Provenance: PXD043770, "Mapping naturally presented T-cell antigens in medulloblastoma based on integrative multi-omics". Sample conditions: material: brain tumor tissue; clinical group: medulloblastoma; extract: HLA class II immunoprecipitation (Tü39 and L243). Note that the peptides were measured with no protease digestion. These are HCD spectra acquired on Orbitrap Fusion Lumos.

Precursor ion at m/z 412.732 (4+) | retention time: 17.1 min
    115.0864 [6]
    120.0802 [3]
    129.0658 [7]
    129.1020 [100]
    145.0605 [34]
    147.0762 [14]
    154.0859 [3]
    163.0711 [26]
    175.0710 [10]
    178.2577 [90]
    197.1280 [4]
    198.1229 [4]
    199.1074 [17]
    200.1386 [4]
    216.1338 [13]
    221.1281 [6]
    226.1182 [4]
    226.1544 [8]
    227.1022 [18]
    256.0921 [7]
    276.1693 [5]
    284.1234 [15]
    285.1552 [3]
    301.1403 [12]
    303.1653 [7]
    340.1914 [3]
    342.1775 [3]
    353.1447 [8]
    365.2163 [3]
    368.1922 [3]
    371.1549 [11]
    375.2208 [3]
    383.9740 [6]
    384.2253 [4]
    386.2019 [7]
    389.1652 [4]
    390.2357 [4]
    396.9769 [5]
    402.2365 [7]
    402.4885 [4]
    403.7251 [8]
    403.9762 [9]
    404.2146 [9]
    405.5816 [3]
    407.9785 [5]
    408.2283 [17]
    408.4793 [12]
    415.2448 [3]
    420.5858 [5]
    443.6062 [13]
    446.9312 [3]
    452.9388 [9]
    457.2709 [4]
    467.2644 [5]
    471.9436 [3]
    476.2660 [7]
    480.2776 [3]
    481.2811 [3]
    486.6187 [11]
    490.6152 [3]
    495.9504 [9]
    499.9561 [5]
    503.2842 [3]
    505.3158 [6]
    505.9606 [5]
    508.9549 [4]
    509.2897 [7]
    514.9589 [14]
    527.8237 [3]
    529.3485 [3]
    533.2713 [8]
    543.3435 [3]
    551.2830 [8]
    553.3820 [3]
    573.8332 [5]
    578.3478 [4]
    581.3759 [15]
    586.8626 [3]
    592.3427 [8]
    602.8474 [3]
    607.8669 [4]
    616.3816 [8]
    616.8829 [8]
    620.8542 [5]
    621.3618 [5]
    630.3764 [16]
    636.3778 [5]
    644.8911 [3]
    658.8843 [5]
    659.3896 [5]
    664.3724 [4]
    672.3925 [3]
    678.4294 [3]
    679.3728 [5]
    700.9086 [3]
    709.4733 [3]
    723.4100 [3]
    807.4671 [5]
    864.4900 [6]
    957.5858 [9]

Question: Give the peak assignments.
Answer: y2 at 163.0711, y4 at 389.1652, b2 at 175.0710, b3 at 303.1653, b4 at 404.2146, b5 at 551.2830, b6 at 679.3728, b6²⁺ at 340.1914, b10²⁺ at 573.8332, b11²⁺ at 630.3764, b11³⁺ at 420.5858, b12³⁺ at 452.9388, b13³⁺ at 495.9504, b14³⁺ at 514.9589, y2-H2O at 145.0605, y4-H2O at 371.1549, y9-H2O²⁺ at 476.2660, y12-H2O²⁺ at 664.3724, b3-H2O at 285.1552, b4-H2O at 386.2019, b5-H2O at 533.2713, a2 at 147.0762, precursor-H2O⁴⁺ at 408.2283, internal PEG at 284.1234, internal KTFK at 505.3158, internal PKKNI at 581.3759, internal PKKNIP at 678.4294, imm. F at 120.0802, precursor-H2O⁴⁺ iso1 at 408.4793

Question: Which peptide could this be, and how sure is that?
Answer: {"SSKTFKPKKNIPEGS": "99%"}

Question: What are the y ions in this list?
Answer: y2 and y4.